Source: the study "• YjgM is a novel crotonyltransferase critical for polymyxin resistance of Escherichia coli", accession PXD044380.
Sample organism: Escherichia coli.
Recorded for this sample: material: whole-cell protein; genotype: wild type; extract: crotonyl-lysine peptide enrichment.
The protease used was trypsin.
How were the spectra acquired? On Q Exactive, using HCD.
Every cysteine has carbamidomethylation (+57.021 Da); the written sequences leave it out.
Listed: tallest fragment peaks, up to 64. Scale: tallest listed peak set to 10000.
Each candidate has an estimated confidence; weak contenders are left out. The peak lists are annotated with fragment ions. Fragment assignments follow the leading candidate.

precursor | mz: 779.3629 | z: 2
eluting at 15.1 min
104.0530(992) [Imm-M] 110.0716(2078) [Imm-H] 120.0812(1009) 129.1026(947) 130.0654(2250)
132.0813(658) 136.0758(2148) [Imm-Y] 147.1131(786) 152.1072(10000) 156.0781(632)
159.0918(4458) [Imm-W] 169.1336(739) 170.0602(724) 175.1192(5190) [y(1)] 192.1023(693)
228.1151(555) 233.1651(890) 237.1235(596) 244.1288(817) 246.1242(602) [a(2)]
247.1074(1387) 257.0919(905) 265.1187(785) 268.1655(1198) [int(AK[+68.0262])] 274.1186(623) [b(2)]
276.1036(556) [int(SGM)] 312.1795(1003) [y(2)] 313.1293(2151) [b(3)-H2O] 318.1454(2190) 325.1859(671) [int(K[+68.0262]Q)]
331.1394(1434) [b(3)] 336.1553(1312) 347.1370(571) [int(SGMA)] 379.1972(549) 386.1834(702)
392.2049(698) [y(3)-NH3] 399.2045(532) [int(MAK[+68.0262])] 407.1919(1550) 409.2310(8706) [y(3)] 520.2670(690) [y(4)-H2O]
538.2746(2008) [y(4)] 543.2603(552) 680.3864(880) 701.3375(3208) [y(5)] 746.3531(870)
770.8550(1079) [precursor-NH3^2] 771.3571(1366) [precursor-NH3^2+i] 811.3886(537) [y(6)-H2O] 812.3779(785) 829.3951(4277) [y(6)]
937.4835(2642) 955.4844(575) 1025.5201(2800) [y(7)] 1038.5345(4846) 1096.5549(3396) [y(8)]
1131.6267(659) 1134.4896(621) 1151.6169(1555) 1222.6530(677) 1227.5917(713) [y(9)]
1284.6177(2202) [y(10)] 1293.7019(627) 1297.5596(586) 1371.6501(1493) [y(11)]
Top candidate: WSGMAK[+68.0262]QYEPHR
Probability correct: 90%
Theoretical neutral mass: 1556.7194 Da
Protein match: Elongation factor G (fusA, P0A6N0)
Protein positions: 72-83
Protein's organism: Escherichia coli
Peptide ends: one end was not made by the enzyme
Stretches of unproven order: none